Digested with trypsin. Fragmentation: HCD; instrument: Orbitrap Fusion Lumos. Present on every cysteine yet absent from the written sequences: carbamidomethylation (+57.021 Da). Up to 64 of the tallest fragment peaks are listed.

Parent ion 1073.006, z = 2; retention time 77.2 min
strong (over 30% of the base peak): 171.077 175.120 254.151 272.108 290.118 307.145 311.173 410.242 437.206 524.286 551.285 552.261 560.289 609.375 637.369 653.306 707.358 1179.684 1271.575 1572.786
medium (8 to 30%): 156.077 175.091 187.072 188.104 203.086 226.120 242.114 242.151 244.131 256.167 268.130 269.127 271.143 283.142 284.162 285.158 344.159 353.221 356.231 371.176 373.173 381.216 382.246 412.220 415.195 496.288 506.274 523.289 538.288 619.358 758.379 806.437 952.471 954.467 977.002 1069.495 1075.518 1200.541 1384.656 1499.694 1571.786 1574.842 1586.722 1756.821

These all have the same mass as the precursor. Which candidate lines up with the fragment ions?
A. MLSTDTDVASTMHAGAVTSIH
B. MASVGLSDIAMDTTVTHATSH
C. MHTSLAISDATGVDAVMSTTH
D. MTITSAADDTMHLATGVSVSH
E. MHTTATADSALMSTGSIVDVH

Answer: B

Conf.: 0.99
Peak annotations: {"y1": 156.08, "y3": 344.16, "y4": 415.20, "y5": 552.26, "y6": 653.31, "y9": 954.47, "y10": 1069.50, "y11": 1200.54, "y12": 1271.58, "y13": 1384.66, "y14": 1499.69, "y15": 1586.72, "y17": 1756.82, "b2": 203.09, "b3": 290.12, "b3-H2O": 272.11, "b4-H2O": 371.18, "a2": 175.09, "internal SVG-H2O": 226.12, "internal SVG": 244.13, "internal GLSD": 373.17}